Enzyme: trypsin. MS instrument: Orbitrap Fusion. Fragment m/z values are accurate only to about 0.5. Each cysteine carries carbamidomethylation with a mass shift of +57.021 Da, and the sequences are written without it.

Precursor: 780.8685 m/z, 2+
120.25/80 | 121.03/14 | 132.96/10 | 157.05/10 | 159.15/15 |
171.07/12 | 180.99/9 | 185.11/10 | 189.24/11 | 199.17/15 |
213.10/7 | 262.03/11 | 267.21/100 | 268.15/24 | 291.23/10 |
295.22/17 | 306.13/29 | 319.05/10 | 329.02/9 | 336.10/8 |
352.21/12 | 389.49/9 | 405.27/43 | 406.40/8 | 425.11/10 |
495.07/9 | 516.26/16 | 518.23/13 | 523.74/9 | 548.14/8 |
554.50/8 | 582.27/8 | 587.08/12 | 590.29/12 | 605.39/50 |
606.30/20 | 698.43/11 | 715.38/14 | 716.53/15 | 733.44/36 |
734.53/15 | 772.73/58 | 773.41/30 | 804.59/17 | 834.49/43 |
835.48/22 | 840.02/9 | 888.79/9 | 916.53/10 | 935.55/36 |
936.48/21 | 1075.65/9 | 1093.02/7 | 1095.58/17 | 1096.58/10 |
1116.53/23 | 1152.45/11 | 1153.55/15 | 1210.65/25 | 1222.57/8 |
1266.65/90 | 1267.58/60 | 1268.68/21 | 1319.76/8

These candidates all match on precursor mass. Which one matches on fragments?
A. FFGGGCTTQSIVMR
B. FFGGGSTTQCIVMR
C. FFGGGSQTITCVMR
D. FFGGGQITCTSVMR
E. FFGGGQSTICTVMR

Selected: A, FFGGGCTTQSIVMR. Ion types: b and y; matched: 13 for A, 10 for B, 9 for C, 9 for D and 9 for E.

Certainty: 99%
Marked peaks:
- 157.05: y1-H2O
- 267.21: a2
- 295.22: b2
- 306.13: y2
- 352.21: b3
- 405.27: y3
- 406.40: y3 iso1
- 518.23: y4
- 605.39: y5
- 606.30: y5 iso1
- 733.44: y6
- 734.53: y6 iso1
- 772.73: p-NH3(2+)
- 834.49: y7
- 835.48: y7 iso1
- 935.55: y8
- 936.48: y8 iso1
- 1095.58: y9
- 1096.58: y9 iso1
- 1152.45: y10
- 1266.65: y12
- 1267.58: y12 iso1